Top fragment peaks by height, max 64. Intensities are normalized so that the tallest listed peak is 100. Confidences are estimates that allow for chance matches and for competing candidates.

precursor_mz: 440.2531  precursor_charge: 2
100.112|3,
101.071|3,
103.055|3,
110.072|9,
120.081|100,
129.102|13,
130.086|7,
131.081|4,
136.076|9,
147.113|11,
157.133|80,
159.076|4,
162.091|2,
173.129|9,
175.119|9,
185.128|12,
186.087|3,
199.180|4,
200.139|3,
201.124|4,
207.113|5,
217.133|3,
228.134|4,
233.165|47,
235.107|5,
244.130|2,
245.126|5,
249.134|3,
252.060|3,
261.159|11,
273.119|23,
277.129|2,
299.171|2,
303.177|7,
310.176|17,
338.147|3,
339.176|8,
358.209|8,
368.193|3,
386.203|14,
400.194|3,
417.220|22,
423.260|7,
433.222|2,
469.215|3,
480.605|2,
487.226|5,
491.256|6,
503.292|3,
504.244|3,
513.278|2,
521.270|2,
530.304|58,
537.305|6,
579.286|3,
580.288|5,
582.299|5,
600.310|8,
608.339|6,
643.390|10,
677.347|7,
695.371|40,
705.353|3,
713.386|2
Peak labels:
y(1)-H2O 129.102
y(1)-NH3 130.086
Imm-Y 136.076
y(1) 147.113
a(2) 157.133
b(2) 185.128
internal SAN 273.119
internal ANL 299.171
y(2) 310.176
internal LSAN 386.203
y(3) 423.260
y(4) 537.305
y(5) 608.339
y(6) 695.371
Rank 1: ALSANLYK
Confidence: 90%
Competing matches: none in contention
Modifications: none
Formula: C40H66N10O12
Theoretical neutral mass: 878.4862 Da
Error: +6.2 ppm
Intensity explained: 36%
Backbone bonds with an ion: 6 of 7
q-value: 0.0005
Source protein: Aluminum tubes, isoform G (alt, Q960Y8)
Protein's organism: Drosophila melanogaster
Measured neutral mass: 878.492 Da
Stretches of unproven order: A1-L2

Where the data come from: The sample derives from Drosophila melanogaster. The digest was prepared with trypsin. Spectra were recorded on Q Exactive using HCD fragmentation.